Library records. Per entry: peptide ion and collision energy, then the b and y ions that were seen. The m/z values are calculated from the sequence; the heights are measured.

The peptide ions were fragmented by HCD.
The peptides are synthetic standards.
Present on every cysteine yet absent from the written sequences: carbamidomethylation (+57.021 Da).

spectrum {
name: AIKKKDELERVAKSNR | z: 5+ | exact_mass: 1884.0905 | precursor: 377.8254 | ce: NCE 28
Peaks
175.119 12 "y(1)"
185.128 12 "b(2)"
188.601 8 "y(3) 2+"
252.648 2 "y(4) 2+"
277.503 6 "y(7) 3+"
285.210 8 "b(5) 2+"
288.167 2 "y(5) 2+"
289.162 15 "y(2)"
320.518 2 "y(8) 3+"
337.701 2 "y(6) 2+"
342.724 4 "b(6) 2+"
358.212 12 "y(9) 3+"
376.194 54 "y(3)"
401.226 13 "y(10) 3+"
404.575 10 "b(10) 3+"
407.245 8 "b(7) 2+"
415.751 10 "y(7) 2+"
437.598 6 "b(11) 3+"
439.569 33 "y(11) 3+"
461.277 10 "b(12) 3+"
463.787 2 "b(8) 2+"
480.273 35 "y(8) 2+"
482.267 35 "y(12) 3+"
503.975 6 "b(13) 3+"
504.289 12 "y(4)"
524.965 100 "y(13) 3+"
528.308 6 "b(9) 2+"
536.815 44 "y(9) 2+"
567.664 58 "y(14) 3+"
575.326 6 "y(5)"
601.336 25 "y(10) 2+"
658.849 35 "y(11) 2+"
674.394 2 "y(6)"
722.897 23 "y(12) 2+"
786.944 8 "y(13) 2+"
}

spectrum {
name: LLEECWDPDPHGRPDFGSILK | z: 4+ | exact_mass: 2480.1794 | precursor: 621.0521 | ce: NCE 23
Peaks
147.113 4 "y(1)"
227.175 37 "b(2)"
260.197 1 "y(2)"
356.218 8 "b(3)"
441.910 69 "y(12) 3+"
485.261 5 "b(4)"
512.604 100 "y(14) 3+"
545.306 6 "y(10) 2+"
550.946 11 "y(15) 3+"
612.972 12 "y(16) 3+"
613.836 3 "y(11) 2+"
645.291 4 "b(5)"
662.362 36 "y(12) 2+"
664.403 2 "y(6)"
666.316 23 "y(17) 3+"
709.330 17 "y(18) 3+"
719.875 3 "y(13) 2+"
741.337 1 "b(19) 3+"
752.344 56 "y(19) 3+"
768.402 39 "y(14) 2+"
790.039 13 "y(20) 3+"
825.915 12 "y(15) 2+"
831.371 2 "b(6)"
918.955 9 "y(16) 2+"
946.398 17 "b(7)"
998.970 4 "y(17) 2+"
1158.477 6 "b(9)"
}

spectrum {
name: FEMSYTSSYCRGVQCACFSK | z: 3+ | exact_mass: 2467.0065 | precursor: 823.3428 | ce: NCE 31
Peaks
147.113 14 "y(1)"
234.145 19 "y(2)"
277.118 100 "b(2)"
381.213 16 "y(3)"
408.159 5 "b(3)"
495.191 4 "b(4)"
541.244 13 "y(4)"
612.281 11 "y(5)"
768.331 3 "y(12) 2+"
772.312 13 "y(6)"
811.847 9 "y(13) 2+"
855.363 42 "y(14) 2+"
900.370 9 "y(7)"
905.887 61 "y(15) 2+"
987.419 37 "y(16) 2+"
1030.935 51 "y(17) 2+"
1096.455 65 "y(18) 2+"
1160.976 5 "y(19) 2+"
}

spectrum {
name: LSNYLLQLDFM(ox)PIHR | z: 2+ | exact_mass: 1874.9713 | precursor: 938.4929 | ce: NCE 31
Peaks
175.119 55 "y(1)"
312.178 27 "y(2)"
315.166 45 "b(3)"
478.230 82 "b(4)"
522.315 73 "y(4)"
591.314 55 "b(5)"
669.350 27 "y(5)"
704.398 9 "b(6)"
816.419 73 "y(6)"
832.456 27 "b(7)"
931.445 91 "y(7)"
1044.530 82 "y(8)"
1172.588 100 "y(9)"
1285.672 82 "y(10)"
1398.756 27 "y(11)"
}

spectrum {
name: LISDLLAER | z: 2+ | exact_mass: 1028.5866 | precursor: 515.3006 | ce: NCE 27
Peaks
175.119 2 "y(1)"
227.175 19 "b(2)"
314.207 2 "b(3)"
375.199 5 "y(3)"
429.234 3 "b(4)"
458.759 1 "y(8) 2+"
488.283 8 "y(4)"
542.318 2 "b(5)"
601.367 8 "y(5)"
716.394 6 "y(6)"
803.426 100 "y(7)"
916.510 6 "y(8)"
}

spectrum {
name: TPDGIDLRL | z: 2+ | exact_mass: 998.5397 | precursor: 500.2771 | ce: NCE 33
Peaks
132.102 1 "y(1)"
199.108 16 "b(2)"
288.203 15 "y(2)"
314.135 9 "b(3)"
371.156 6 "b(4)"
401.287 79 "y(3)"
434.730 3 "b(8) 2+"
449.753 93 "y(8) 2+"
484.240 2 "b(5)"
516.314 40 "y(4)"
599.267 7 "b(6)"
629.398 8 "y(5)"
686.420 69 "y(6)"
801.446 100 "y(7)"
898.499 16 "y(8)"
}

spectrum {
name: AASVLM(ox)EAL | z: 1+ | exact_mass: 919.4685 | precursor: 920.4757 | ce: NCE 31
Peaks
230.114 58 "b(3)"
329.182 92 "b(4)"
442.266 83 "b(5)"
479.217 100 "y(4)"
589.301 48 "b(6)"
592.301 42 "y(5)"
718.344 38 "b(7)"
789.381 28 "b(8)"
}

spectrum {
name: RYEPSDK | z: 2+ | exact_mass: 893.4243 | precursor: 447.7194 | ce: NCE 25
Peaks
147.113 43 "y(1)"
262.140 16 "y(2)"
320.172 2 "b(2)"
446.225 50 "y(4)"
449.214 66 "b(3)"
633.299 30 "b(5)"
738.330 2 "y(6)"
748.326 100 "b(6)"
}

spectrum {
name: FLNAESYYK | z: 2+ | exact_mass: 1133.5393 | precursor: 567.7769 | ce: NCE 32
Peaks
147.113 9 "y(1)"
261.160 28 "b(2)"
310.176 18 "y(2)"
375.203 7 "b(3)"
446.240 1 "b(4)"
473.239 11 "y(3)"
560.271 22 "y(4)"
689.314 16 "y(5)"
760.351 25 "y(6)"
874.394 100 "y(7)"
987.478 16 "y(8)"
}

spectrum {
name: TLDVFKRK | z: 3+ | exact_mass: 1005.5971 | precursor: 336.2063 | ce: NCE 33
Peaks
147.113 40 "y(1)"
215.139 3 "b(2)"
289.692 18 "y(4) 2+"
303.214 29 "y(2)"
330.166 4 "b(3)"
339.227 25 "y(5) 2+"
396.740 23 "y(6) 2+"
431.309 42 "y(3)"
453.282 8 "y(7) 2+"
578.377 100 "y(4)"
677.446 23 "y(5)"
792.473 25 "y(6)"
}

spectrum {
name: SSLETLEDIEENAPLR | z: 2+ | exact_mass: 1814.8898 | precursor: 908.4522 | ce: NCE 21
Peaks
175.119 9 "y(1)"
288.155 6 "b(3)"
288.203 1 "y(2)"
385.256 80 "y(3)"
417.198 22 "b(4)"
456.293 28 "y(4)"
518.246 18 "b(5)"
570.336 23 "y(5)"
631.330 26 "b(6)"
699.378 38 "y(6)"
700.357 7 "y(12) 2+"
760.372 24 "b(7)"
764.878 14 "y(13) 2+"
821.420 15 "y(14) 2+"
828.421 72 "y(7)"
875.399 24 "b(8)"
941.505 29 "y(8)"
988.483 23 "b(9)"
1056.532 65 "y(9)"
1117.526 15 "b(10)"
1185.575 100 "y(10)"
1246.568 8 "b(11)"
1298.659 40 "y(11)"
1360.611 13 "b(12)"
1399.706 47 "y(12)"
1431.649 37 "b(13)"
1528.749 10 "y(13)"
1641.785 4 "b(15)"
}

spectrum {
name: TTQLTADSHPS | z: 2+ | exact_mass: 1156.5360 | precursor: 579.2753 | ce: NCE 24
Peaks
203.103 54 "y(2)"
331.161 35 "b(3)"
340.162 3 "y(3)"
357.656 6 "y(7) 2+"
427.194 18 "y(4)"
444.245 25 "b(4)"
478.228 63 "y(9) 2+"
528.751 12 "y(10) 2+"
542.221 24 "y(5)"
545.293 11 "b(5)"
613.258 48 "y(6)"
616.330 3 "b(6)"
714.305 100 "y(7)"
827.389 66 "y(8)"
955.448 41 "y(9)"
}

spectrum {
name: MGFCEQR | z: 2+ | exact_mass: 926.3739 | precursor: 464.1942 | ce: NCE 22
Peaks
175.119 5 "y(1)"
189.069 20 "b(2)"
296.629 2 "y(4) 2+"
303.178 11 "y(2)"
336.138 10 "b(3)"
370.163 39 "y(5) 2+"
398.674 9 "y(6) 2+"
432.220 16 "y(3)"
496.168 3 "b(4)"
592.251 47 "y(4)"
625.211 3 "b(5)"
739.319 33 "y(5)"
753.269 2 "b(6)"
796.341 100 "y(6)"
}

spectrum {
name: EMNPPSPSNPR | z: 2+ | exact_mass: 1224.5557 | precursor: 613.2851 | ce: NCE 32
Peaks
175.119 5 "y(1)"
261.090 8 "b(2)"
272.172 6 "y(2)"
285.653 3 "y(5) 2+"
375.133 3 "b(3)"
377.696 15 "y(7) 2+"
426.222 100 "y(8) 2+"
473.247 2 "y(4)"
483.244 4 "y(9) 2+"
570.299 22 "y(5)"
657.331 11 "y(6)"
754.384 51 "y(7)"
851.437 46 "y(8)"
965.480 8 "y(9)"
}